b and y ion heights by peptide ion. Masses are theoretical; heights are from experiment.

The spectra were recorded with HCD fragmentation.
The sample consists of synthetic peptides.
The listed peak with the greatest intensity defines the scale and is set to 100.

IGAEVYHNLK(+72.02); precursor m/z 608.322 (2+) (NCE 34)
[110.071, 14][immonium H] [171.113, 98][b(2)] [219.134, 79][y(1)]
[242.150, 42][b(3)] [332.218, 15][y(2)] [371.193, 18][b(4)]
[446.261, 22][y(3)] [583.320, 71][y(4)] [633.324, 2][b(6)]
[746.383, 43][y(5)] [770.383, 9][b(7)] [845.452, 38][y(6)]
[884.426, 44][b(8)] [974.494, 21][y(7)] [997.510, 10][b(9)]
[1045.531, 22][y(8)] [1102.553, 100][y(9)]

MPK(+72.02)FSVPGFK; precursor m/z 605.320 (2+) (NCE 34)
[147.113, 21][y(1)] [229.101, 4][b(2)] [294.181, 13][y(2)]
[351.203, 10][y(3)] [429.217, 31][b(3)] [430.223, 4][b(7)²⁺]
[448.255, 100][y(4)] [491.274, 2][y(8)²⁺] [532.268, 7][b(9)²⁺]
[539.800, 65][y(9)²⁺] [547.324, 6][y(5)] [576.285, 4][b(4)]
[634.356, 13][y(6)] [663.317, 3][b(5)] [762.385, 3][b(6)]
[781.424, 40][y(7)] [916.460, 2][b(8)] [981.540, 25][y(8)]
[1078.593, 12][y(9)]

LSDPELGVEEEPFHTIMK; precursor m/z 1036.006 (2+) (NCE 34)
[147.113, 29][y(1)] [201.123, 10][b(2)] [278.153, 42][y(2)]
[316.150, 51][b(3)] [391.237, 20][y(3)] [413.203, 10][b(4)]
[492.285, 38][y(4)] [542.246, 47][b(5)] [629.344, 49][y(5)]
[655.330, 23][b(6)] [712.351, 9][b(7)] [765.387, 7][y(13)²⁺]
[776.412, 8][y(6)] [873.465, 100][y(7)] [878.435, 12][y(15)²⁺]
[1002.508, 20][y(8)] [1131.550, 28][y(9)] [1260.593, 59][y(10)]
[1359.661, 24][y(11)] [1416.683, 98][y(12)] [1529.767, 36][y(13)]
[1755.862, 7][y(15)]

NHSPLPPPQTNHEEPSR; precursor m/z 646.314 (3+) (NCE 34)
[175.119, 2][y(1)] [252.109, 58][b(2)] [262.151, 1][y(2)]
[275.143, 1][b(5)²⁺] [323.669, 3][b(6)²⁺] [339.141, 20][b(3)]
[359.204, 9][y(3)] [372.195, 1][b(7)²⁺] [377.678, 3][y(6)²⁺]
[420.722, 1][b(8)²⁺] [434.699, 1][y(7)²⁺] [436.194, 1][b(4)]
[485.223, 1][y(8)²⁺] [488.246, 5][y(4)] [549.278, 11][b(5)]
[597.779, 18][y(10)²⁺] [617.289, 5][y(5)] [646.305, 48][y(11)²⁺]
[694.831, 100][y(12)²⁺] [743.383, 1][b(7)] [751.373, 3][y(13)²⁺]
[754.348, 5][y(6)] [799.900, 3][y(14)²⁺] [843.416, 3][y(15)²⁺]
[868.391, 4][y(7)] [969.438, 7][y(8)] [1097.497, 3][y(9)]
[1183.585, 1][b(11)] [1194.550, 22][y(10)] [1291.603, 19][y(11)]
[1388.655, 13][y(12)] [1501.739, 1][y(13)]

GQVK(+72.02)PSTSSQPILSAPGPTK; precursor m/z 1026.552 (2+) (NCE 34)
[147.113, 9][y(1)] [186.087, 76][b(2)] [285.156, 50][b(3)]
[402.235, 10][y(4)] [485.272, 11][b(4)] [499.287, 90][y(5)]
[570.325, 24][y(6)] [657.357, 20][y(7)] [770.441, 12][y(8)]
[980.578, 57][y(10)] [1108.636, 11][y(11)] [1195.668, 22][y(12)]
[1470.780, 14][y(15)] [1567.833, 100][y(16)]

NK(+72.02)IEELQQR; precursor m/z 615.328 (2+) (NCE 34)
[175.119, 18][y(1)] [303.178, 6][y(2)] [315.166, 70][b(2)]
[428.250, 11][b(3)] [431.236, 10][y(3)] [544.320, 17][y(4)]
[557.293, 2][b(4)] [558.306, 2][y(8)²⁺] [673.363, 20][y(5)]
[802.405, 77][y(6)] [915.489, 100][y(7)] [1115.605, 1][y(8)]

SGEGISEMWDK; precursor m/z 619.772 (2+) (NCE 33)
[145.061, 34][b(2)] [147.113, 24][y(1)] [262.140, 24][y(2)]
[274.103, 15][b(3)] [331.125, 28][b(4)] [398.171, 3][y(6)²⁺]
[444.209, 6][b(5)] [448.219, 34][y(3)] [579.260, 32][y(4)]
[708.302, 15][y(5)] [795.334, 100][y(6)] [908.418, 14][y(7)]
[965.440, 57][y(8)] [1094.482, 8][y(9)]

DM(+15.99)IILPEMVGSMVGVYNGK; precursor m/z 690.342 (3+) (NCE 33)
[147.113, 10][y(1)] [204.134, 17][y(2)] [263.070, 78][b(2)]
[318.177, 36][y(3)] [376.154, 69][b(3)] [481.241, 61][y(4)]
[489.238, 73][b(4)] [580.309, 15][y(5)] [602.322, 56][b(5)]
[621.305, 5][y(12)²⁺] [637.330, 100][y(6)] [736.399, 57][y(7)]
[828.417, 30][b(7)] [867.439, 15][y(8)] [954.471, 20][y(9)]
[959.458, 26][b(8)] [1011.493, 53][y(10)] [1058.526, 5][b(9)]
[1110.561, 13][y(11)] [1241.602, 3][y(12)]